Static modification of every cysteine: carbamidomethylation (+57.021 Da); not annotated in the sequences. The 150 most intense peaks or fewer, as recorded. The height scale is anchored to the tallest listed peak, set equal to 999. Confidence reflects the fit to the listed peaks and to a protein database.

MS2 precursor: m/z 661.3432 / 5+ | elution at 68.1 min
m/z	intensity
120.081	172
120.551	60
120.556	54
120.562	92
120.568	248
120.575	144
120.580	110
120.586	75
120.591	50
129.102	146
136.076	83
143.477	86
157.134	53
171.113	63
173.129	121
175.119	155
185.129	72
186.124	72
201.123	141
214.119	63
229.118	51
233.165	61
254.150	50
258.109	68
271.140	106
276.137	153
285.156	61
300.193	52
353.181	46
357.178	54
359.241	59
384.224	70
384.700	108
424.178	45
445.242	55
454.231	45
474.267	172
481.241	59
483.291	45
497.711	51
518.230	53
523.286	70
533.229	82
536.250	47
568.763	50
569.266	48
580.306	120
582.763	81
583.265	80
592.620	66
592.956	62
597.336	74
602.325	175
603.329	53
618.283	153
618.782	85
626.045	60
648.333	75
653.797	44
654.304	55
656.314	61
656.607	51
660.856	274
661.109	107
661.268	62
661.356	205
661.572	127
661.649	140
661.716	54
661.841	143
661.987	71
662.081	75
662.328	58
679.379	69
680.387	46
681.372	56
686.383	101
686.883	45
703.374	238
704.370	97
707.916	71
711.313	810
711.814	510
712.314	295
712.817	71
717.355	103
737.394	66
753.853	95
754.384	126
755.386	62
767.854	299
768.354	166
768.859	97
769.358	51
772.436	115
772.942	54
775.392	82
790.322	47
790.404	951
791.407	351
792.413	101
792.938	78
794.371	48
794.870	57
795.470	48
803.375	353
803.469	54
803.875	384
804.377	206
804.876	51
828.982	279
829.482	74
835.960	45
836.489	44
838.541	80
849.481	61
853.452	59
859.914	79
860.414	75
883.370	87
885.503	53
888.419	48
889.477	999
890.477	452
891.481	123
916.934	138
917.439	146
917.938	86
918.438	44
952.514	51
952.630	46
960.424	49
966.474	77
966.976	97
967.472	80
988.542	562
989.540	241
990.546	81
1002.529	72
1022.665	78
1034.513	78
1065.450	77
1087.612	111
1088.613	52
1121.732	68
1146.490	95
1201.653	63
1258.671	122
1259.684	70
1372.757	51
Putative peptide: M(ox)KPGCEQFAVAADIALGGVLGNVVVSTQDIAR (high, 99%)
Chemical formula: C142H236N40O46S2; Calculated mass: 3301.6799 Da; Explained intensity: 65%; Backbone bonds with an ion: 25 of 31; Protein's organism: Caenorhabditis elegans; Observed mass: 3301.680 Da
Peak labels: y1 175.119 | y3 359.241 | y4 474.267 | y5 602.325 | y6 703.374 | y7 790.404 | y8 889.477 | y8(2+) 445.242 | y9 988.542 | y10 1087.612 | y11 1201.653 | y12 1258.671 | y13(2+) 686.383 | y16(2+) 792.938 | y17(2+) 849.481 | b2 276.137 | b7(2+) 424.178 | b8(2+) 497.711 | b9 1065.450 | b9(2+) 533.229 | b10(2+) 582.763 | b11(2+) 618.283 | b12(2+) 653.797 | b13(2+) 711.313 | b14(2+) 767.854 | b15(2+) 803.375 | b16(2+) 859.914 | b17(2+) 888.419 | b18(2+) 916.934 | b19(2+) 966.474 | b15-H2O(2+) 794.371 | int(IA-CO) 157.134 | int(AV) 171.113 | int(IA) 185.129 | int(NV-CO) 186.124 | int(DI-CO) 201.123 | int(NV) 214.119 | int(DI) 229.118 | int(EQ) 258.109 | int(GNV) 271.140 | int(LGN) 285.156 | int(QDI) 357.178 | int(VLGN) 384.224 | imm F 120.081 | b10(2+) M+1 583.265 | y5 M+1 603.329 | b11(2+) M+1 618.782 | b12(2+) M+1 654.304 | y13(2+) M+1 686.883 | b13(2+) M+1 711.814 | b13(2+) M+2 712.314 | b13(2+) M+3 712.817 | b14(2+) M+1 768.354 | b14(2+) M+2 768.859 | b14(2+) M+3 769.358 | y7 M+1 791.407 | y7 M+2 792.413 | b15-H2O(2+) M+1 794.870 | b15(2+) M+1 803.875 | b15(2+) M+2 804.377 | b15(2+) M+3 804.876 | b16(2+) M+1 860.414 | y8 M+1 890.477 | y8 M+2 891.481 | b18(2+) M+1 917.439 | b18(2+) M+2 917.938 | b18(2+) M+3 918.438 | b19(2+) M+1 966.976 | b19(2+) M+2 967.472 | y9 M+1 989.540 | y9 M+2 990.546 | y10 M+1 1088.613 | y12 M+1 1259.684

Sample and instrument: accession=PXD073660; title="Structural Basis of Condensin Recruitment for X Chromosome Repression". Source species: Caenorhabditis elegans. Sample conditions: treatment: BS3 cross-linking; dose: 0.5 mM BS3; extract: in-gel trypsin digest of cross-linked bands. The enzyme used for digestion was trypsin. Instrument for these spectra: Orbitrap Ascend.